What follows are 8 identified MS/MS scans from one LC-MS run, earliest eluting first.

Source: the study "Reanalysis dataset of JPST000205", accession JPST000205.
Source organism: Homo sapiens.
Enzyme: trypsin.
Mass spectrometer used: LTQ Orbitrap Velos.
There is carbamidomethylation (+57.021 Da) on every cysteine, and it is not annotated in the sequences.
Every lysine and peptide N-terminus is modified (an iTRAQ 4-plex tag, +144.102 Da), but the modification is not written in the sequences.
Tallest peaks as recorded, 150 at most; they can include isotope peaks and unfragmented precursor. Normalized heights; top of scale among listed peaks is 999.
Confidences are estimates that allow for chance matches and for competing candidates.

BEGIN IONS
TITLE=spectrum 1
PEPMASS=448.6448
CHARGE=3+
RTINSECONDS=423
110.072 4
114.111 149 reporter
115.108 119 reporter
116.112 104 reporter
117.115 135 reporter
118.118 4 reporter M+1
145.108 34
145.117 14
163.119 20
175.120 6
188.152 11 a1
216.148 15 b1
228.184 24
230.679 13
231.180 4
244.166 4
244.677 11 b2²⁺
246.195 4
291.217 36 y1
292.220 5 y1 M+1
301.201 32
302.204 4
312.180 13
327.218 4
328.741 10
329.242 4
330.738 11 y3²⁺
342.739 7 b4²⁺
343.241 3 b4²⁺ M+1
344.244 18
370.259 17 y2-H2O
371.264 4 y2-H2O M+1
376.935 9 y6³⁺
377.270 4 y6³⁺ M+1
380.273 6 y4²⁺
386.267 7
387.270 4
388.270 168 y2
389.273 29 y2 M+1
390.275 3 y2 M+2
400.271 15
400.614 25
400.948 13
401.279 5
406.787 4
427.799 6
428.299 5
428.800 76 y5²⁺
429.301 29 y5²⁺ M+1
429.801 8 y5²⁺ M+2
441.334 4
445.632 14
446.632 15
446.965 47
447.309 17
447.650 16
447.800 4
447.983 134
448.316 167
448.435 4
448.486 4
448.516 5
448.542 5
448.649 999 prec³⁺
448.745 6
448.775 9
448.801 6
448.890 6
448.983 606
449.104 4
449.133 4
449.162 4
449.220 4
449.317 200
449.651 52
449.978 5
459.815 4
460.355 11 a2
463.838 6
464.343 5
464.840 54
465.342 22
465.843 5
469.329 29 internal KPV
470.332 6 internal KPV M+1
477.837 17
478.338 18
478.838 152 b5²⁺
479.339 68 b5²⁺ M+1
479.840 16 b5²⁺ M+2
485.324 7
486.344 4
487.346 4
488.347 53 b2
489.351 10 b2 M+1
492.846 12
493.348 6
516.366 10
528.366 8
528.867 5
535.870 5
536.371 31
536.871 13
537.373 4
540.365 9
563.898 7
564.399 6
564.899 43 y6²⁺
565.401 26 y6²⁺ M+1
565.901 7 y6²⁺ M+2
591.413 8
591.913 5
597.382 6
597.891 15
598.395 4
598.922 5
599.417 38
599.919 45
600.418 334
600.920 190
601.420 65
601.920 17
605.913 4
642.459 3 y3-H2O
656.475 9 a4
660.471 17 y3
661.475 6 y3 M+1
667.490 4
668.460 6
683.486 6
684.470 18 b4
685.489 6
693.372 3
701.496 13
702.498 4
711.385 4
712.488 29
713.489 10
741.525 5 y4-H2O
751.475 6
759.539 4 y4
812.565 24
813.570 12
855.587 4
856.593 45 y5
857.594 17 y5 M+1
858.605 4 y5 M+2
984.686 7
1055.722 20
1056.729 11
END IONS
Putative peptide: AKPVKPK
Assignment confidence: secure
Close rivals: n/a
Molecular formula: C52[13C]12H114N14[15N]4O12; Backbone bonds with an ion: 6 of 6; Source protein: Histone H1.0 (H1-0, P07305); Position in protein: 176-182; Order not shown by the fragments: none

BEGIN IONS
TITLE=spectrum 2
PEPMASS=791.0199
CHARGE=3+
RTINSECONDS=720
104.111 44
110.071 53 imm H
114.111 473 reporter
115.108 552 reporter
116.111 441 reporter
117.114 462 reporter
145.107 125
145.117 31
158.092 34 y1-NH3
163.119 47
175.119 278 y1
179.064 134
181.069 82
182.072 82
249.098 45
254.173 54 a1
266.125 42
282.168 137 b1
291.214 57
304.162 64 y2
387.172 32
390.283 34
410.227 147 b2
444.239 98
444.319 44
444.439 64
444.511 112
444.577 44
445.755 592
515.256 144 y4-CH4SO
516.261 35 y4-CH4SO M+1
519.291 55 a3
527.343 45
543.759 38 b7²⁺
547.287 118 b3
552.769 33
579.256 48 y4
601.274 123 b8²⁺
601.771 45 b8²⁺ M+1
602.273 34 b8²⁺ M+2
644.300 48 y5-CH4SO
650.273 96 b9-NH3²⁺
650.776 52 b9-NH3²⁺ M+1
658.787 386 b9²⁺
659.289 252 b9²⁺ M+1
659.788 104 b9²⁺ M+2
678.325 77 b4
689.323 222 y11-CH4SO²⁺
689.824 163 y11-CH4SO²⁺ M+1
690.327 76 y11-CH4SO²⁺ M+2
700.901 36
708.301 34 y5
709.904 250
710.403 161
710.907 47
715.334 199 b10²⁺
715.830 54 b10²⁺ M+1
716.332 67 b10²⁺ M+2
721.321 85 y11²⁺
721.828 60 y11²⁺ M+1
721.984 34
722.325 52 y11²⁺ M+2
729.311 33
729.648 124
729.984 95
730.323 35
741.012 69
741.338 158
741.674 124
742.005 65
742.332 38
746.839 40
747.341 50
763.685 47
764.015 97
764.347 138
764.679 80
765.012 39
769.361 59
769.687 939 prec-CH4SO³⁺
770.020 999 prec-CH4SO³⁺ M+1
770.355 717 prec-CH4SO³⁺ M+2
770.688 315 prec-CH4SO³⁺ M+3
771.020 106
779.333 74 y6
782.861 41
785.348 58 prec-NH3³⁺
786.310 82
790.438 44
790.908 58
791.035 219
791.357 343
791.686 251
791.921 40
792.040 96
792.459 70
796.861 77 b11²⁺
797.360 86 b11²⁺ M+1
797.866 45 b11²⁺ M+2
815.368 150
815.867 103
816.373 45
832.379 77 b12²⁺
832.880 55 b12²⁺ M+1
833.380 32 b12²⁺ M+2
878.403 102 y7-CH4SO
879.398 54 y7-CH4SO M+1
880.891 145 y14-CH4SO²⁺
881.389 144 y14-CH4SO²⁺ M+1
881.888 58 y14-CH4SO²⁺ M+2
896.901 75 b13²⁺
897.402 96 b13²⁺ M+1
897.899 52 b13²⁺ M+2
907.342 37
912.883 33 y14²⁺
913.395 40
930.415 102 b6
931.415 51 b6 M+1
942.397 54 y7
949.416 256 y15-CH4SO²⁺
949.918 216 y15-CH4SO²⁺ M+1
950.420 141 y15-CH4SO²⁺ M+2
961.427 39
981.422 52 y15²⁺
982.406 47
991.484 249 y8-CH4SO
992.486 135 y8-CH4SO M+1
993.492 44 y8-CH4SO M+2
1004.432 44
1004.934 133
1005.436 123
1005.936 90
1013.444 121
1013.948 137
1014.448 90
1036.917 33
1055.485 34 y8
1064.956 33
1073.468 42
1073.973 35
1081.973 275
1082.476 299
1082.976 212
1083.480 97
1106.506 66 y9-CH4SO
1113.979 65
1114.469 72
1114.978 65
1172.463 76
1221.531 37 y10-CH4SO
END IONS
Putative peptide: HQHMHDRDDLYAEQM(+15.99)ER
Assignment confidence: secure
Close rivals: n/a
Molecular formula: C94[13C]3H147N32[15N]O33S2; Backbone bonds with an ion: 14 of 16; Source protein: FACT complex subunit SPT16 (SUPT16H, Q9Y5B9); Position in protein: 754-770; Order not shown by the fragments: H5-D6, Q14-M15

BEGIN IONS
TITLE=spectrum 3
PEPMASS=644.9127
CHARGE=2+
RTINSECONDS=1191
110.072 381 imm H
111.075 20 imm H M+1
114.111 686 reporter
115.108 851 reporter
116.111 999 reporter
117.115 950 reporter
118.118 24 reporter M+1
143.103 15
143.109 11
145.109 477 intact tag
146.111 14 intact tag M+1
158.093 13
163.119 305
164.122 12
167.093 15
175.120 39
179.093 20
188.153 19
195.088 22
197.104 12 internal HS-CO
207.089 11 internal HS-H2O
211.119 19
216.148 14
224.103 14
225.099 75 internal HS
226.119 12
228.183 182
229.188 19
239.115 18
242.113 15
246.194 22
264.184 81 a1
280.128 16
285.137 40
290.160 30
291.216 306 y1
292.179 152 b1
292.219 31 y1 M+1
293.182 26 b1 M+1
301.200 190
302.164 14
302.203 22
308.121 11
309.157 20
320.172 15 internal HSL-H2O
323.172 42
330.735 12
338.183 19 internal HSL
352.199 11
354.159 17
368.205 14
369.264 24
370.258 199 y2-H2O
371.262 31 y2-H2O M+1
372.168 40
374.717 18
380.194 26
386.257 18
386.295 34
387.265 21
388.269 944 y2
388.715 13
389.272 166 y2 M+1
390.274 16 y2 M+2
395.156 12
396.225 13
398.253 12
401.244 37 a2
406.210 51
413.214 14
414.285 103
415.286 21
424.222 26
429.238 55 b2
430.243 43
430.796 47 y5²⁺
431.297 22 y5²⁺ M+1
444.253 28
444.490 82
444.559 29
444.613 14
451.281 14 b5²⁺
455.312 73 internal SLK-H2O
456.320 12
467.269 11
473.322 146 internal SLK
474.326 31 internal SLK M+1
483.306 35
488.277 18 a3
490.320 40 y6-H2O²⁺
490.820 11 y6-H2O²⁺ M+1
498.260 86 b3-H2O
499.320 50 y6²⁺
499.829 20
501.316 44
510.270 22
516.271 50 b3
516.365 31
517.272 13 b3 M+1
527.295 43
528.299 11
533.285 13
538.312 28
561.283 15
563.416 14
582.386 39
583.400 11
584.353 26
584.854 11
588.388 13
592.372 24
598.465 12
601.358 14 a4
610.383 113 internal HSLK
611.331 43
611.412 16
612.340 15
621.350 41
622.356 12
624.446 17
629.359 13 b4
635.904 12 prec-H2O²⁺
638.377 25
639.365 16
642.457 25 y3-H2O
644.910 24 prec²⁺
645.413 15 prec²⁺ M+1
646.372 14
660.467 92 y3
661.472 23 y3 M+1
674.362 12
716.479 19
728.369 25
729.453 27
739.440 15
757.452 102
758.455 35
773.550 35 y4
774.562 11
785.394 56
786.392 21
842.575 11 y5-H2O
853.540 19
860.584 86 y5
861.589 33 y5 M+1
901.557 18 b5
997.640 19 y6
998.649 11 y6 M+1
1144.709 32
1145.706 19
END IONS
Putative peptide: FHSLKPK
Assignment confidence: probable
Close rivals: n/a
Molecular formula: C53[13C]9H101N14[15N]3O12; Backbone bonds with an ion: 6 of 6; Order not shown by the fragments: none

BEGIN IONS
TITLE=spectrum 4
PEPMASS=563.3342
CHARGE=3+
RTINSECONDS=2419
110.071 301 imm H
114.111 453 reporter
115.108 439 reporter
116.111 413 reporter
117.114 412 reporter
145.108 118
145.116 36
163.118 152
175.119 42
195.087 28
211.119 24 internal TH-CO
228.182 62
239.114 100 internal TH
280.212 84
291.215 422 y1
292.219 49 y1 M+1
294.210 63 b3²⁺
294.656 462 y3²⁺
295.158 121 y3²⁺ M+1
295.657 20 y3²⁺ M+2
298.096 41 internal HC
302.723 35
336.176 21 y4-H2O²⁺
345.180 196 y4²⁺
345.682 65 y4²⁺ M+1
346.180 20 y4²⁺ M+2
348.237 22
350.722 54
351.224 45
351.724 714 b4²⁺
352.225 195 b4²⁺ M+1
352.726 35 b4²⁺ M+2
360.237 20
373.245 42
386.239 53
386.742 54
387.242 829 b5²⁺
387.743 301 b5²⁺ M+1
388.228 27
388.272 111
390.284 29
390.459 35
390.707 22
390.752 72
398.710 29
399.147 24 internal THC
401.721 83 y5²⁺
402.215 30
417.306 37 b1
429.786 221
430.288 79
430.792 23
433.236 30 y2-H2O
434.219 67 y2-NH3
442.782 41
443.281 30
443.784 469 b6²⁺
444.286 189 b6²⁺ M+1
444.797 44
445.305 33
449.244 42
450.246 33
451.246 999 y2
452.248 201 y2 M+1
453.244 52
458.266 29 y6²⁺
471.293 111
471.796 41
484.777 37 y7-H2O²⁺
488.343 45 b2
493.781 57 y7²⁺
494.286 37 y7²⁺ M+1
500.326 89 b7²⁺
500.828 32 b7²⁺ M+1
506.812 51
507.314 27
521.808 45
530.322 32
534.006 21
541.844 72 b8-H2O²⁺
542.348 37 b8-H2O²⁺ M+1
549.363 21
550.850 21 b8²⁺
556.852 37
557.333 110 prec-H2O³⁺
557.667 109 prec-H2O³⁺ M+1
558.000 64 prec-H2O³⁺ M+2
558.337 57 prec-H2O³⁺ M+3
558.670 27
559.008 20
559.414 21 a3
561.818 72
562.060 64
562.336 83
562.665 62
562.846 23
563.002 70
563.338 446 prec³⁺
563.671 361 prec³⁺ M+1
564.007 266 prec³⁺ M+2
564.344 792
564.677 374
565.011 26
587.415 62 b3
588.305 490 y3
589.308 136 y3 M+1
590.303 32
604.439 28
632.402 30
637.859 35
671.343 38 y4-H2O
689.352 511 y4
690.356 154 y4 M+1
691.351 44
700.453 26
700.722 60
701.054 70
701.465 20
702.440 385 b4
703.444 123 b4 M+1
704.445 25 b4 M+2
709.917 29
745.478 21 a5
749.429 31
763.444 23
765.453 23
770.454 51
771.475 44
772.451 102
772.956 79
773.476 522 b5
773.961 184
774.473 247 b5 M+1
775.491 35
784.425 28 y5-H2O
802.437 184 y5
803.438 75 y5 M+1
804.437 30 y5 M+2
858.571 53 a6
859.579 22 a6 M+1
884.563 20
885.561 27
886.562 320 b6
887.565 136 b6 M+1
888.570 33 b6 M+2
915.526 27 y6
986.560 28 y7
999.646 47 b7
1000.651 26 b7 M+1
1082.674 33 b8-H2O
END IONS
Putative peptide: KAVDALLTHCK
Assignment confidence: secure
Close rivals: n/a
Molecular formula: C66[13C]9H130N19[15N]3O19S; Backbone bonds with an ion: 10 of 10; Source protein: Ribosomal L1 domain-containing protein 1 (RSL1D1, O76021); Position in protein: 38-48; Order not shown by the fragments: none

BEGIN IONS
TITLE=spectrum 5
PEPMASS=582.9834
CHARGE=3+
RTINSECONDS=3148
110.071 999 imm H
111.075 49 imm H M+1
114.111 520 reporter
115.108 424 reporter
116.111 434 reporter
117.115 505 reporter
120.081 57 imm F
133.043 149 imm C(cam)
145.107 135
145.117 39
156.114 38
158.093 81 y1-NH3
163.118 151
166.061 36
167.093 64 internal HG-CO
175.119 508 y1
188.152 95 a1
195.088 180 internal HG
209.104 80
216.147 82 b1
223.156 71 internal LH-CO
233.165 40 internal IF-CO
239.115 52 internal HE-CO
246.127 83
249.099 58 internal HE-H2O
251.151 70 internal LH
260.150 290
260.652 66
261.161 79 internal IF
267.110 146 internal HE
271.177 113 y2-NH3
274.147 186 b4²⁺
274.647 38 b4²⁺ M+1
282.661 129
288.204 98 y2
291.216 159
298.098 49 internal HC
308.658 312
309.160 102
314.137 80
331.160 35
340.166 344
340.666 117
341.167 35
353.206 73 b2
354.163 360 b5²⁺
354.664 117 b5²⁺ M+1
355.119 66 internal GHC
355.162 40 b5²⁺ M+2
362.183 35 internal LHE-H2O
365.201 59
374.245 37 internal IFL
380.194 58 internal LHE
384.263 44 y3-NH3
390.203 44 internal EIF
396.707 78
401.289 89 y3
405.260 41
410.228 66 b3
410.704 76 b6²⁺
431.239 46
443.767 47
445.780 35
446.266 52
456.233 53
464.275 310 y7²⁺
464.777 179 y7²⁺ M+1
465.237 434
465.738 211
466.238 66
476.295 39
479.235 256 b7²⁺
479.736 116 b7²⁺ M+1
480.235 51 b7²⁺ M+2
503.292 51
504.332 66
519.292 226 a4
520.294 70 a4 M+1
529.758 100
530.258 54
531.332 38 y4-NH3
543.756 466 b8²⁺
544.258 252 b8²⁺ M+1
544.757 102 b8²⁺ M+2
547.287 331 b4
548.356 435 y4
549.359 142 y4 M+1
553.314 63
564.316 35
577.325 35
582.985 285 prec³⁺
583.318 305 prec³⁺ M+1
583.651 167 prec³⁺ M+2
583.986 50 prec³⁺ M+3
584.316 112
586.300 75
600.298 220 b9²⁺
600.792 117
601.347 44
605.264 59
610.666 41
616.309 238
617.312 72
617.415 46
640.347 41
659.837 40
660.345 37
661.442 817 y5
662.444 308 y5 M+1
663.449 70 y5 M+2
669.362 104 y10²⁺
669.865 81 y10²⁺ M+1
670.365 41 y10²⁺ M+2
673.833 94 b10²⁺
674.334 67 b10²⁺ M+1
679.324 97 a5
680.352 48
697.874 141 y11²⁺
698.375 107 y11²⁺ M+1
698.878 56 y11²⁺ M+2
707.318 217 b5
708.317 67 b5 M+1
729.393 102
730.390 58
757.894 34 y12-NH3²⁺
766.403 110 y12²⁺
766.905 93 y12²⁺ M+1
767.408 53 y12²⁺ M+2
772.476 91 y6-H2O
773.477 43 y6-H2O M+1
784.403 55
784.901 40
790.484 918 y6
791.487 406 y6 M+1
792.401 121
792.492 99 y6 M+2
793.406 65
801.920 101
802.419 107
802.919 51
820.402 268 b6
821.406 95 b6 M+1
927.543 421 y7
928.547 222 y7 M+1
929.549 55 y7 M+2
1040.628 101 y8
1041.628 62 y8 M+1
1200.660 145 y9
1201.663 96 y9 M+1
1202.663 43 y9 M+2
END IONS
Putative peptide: AHGHCLHEIFLLR
Assignment confidence: secure
Close rivals: n/a
Molecular formula: C76[13C]3H123N24[15N]O18S; Backbone bonds with an ion: 12 of 12; Source protein: Alkyldihydroxyacetonephosphate synthase, peroxisomal (AGPS, O00116); Position in protein: 186-198; Order not shown by the fragments: none

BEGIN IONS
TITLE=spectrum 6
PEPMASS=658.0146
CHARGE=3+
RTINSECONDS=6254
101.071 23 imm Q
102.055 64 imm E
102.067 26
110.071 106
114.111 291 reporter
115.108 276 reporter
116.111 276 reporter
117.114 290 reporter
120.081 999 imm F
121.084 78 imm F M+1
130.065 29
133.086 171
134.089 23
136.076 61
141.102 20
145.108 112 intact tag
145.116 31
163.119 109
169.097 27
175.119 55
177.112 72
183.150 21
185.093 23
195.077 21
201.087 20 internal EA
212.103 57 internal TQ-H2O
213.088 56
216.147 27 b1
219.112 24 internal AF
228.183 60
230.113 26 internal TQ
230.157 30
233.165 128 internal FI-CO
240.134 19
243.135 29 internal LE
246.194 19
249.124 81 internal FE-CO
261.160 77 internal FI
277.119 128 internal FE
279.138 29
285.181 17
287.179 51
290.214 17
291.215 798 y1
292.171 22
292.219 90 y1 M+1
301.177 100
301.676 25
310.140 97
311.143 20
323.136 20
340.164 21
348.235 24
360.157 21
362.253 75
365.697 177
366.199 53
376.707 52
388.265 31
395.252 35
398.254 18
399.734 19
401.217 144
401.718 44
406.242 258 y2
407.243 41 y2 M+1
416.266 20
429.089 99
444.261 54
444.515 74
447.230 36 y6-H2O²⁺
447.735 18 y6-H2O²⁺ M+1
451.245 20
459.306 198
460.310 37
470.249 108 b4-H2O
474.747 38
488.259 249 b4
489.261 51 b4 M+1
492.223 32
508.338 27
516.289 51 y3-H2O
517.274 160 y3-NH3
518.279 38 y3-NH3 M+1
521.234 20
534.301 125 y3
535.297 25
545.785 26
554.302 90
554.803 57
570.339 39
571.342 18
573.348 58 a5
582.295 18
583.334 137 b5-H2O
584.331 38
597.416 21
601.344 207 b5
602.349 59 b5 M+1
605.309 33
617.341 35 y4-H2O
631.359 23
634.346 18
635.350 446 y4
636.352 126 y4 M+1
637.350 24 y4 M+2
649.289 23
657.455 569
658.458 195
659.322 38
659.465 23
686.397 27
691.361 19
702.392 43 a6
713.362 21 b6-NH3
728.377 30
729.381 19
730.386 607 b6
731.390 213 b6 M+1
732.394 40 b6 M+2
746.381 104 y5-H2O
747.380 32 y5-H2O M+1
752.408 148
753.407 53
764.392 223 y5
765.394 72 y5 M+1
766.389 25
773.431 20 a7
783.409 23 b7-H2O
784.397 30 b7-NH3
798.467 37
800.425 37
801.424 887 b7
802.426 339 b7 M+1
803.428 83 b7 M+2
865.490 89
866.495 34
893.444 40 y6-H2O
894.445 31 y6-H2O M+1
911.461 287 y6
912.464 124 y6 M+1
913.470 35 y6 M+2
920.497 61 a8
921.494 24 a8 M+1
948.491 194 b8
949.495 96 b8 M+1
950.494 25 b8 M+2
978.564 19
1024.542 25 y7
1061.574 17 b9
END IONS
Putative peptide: AANSLEAFIFETQDK
Assignment confidence: secure
Close rivals: n/a
Molecular formula: C83[13C]6H138N20[15N]2O28; Backbone bonds with an ion: 12 of 14; Source protein: Hypoxia up-regulated protein 1 (HYOU1, Q9Y4L1); Position in protein: 739-753; Order not shown by the fragments: A2-S4

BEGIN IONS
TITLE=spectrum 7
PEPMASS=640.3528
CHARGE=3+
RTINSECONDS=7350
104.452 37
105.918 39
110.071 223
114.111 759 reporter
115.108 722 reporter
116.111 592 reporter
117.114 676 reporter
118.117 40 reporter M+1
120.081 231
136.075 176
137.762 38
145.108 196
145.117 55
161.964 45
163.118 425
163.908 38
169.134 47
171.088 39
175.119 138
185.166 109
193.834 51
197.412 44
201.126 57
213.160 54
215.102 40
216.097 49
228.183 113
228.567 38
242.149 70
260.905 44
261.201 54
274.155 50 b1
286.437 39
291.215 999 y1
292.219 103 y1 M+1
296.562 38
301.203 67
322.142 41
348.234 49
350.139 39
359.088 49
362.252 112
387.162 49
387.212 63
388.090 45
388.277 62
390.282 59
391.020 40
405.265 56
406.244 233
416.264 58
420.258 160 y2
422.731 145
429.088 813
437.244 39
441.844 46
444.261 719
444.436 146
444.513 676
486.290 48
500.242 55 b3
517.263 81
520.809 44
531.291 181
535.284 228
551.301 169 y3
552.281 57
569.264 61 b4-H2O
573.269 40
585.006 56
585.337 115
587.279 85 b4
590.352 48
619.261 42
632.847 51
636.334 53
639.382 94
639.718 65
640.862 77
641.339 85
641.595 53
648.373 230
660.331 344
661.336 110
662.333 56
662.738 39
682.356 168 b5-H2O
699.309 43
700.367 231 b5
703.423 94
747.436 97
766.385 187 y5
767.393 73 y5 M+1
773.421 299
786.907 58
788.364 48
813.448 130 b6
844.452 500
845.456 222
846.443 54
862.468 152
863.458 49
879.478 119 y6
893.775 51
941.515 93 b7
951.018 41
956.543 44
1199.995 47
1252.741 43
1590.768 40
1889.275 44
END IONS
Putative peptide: EPESILQVLSQMEK
Assignment confidence: secure
Close rivals: n/a
Molecular formula: C78[13C]6H143N19[15N]2O27S; Backbone bonds with an ion: 11 of 13; Source protein: Aspartate aminotransferase, cytoplasmic (GOT1, P17174); Position in protein: 277-290; Order not shown by the fragments: P2-E3, S10-Q11

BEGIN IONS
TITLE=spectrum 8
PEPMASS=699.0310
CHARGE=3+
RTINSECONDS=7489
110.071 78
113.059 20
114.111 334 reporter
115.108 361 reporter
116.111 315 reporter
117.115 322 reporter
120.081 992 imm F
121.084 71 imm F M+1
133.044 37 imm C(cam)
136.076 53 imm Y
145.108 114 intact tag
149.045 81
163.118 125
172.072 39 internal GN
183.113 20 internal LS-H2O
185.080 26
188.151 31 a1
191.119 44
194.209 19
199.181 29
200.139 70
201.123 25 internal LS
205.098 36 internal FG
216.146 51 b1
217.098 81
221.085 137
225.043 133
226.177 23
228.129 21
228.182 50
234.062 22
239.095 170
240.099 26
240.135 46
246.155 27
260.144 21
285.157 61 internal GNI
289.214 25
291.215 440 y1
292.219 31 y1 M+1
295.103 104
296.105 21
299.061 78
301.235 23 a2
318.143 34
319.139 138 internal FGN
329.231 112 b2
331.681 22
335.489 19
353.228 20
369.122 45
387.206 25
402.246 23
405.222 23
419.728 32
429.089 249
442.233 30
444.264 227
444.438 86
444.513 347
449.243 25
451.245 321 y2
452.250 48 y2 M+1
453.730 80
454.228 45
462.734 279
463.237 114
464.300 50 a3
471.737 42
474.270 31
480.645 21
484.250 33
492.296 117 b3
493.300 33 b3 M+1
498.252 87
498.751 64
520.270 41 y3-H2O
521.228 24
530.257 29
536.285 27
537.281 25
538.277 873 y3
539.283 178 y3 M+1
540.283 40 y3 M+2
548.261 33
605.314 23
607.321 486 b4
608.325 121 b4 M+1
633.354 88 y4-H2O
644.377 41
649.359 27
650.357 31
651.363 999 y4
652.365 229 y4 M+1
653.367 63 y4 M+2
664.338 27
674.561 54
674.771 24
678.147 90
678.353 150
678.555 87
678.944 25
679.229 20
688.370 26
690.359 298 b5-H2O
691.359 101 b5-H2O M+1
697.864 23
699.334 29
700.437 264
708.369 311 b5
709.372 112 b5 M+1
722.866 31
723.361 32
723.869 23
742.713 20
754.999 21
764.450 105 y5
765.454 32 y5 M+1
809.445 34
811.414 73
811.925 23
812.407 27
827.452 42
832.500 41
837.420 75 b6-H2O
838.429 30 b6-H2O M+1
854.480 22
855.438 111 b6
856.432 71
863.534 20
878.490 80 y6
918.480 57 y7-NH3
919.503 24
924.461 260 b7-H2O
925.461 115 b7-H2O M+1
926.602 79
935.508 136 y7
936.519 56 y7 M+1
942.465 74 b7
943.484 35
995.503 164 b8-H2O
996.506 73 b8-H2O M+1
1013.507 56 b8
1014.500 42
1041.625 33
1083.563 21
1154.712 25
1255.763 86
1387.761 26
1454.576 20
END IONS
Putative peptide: ALYDTFSAFGNILSCK
Assignment confidence: secure
Close rivals: n/a
Molecular formula: C90[13C]6H147N21[15N]2O27S; Backbone bonds with an ion: 15 of 15; Order not shown by the fragments: none